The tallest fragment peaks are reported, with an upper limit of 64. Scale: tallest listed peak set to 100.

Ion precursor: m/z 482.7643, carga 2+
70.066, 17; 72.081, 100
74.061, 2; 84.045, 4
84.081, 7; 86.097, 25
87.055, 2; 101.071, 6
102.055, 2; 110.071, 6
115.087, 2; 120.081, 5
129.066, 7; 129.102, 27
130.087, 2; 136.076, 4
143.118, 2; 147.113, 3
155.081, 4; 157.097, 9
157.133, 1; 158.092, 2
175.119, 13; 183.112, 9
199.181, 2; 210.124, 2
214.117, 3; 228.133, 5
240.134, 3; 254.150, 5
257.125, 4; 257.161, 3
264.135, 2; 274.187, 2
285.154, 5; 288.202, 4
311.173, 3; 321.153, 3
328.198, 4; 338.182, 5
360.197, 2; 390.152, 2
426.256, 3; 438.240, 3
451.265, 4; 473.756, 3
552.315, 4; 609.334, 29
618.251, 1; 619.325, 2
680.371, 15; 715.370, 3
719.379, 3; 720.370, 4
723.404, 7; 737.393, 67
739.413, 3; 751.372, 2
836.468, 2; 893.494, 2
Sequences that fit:
  AGVGAGTLYR, 99%
Monoisotopic mass: 963.5138 Da | Error: +0.3 ppm | Matched intensity: 75% | Cleavages seen: 8 of 9 | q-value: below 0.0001 | Stretches of unproven order: A1-G2
Peak labels:
| m/z | ion |
|---|---|
| 72.081 | Imm-V |
| 74.061 | Imm-T |
| 86.097 | Imm-L/I |
| 101.071 | a2 |
| 129.066 | b2 |
| 129.102 | internal GV-CO |
| 136.076 | Imm-Y |
| 157.097 | internal GV |
| 158.092 | y1-NH3 |
| 175.119 | y1 |
| 210.124 | b3-H2O |
| 214.117 | internal GVG |
| 228.133 | b3 |
| 257.161 | a4 |
| 285.154 | b4 |
| 321.153 | y2-NH3 |
| 338.182 | y2 |
| 360.197 | y7-H2O++ |
| 438.240 | y9-H2O++ |
| 451.265 | y3 |
| 473.756 | parent-H2O++ |
| 552.315 | y4 |
| 609.334 | y5 |
| 680.371 | y6 |
| 719.379 | y7-H2O |
| 720.370 | y7-NH3 |
| 737.393 | y7 |
| 836.468 | y8 |

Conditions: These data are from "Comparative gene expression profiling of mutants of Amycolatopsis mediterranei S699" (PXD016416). The sample analysed here came from Amycolatopsis mediterranei S699. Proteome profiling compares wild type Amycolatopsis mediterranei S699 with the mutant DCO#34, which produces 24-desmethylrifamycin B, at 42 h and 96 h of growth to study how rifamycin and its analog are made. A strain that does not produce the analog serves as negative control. Sample conditions: material: cells. The digesting enzyme was trypsin. Source instrument: Q Exactive.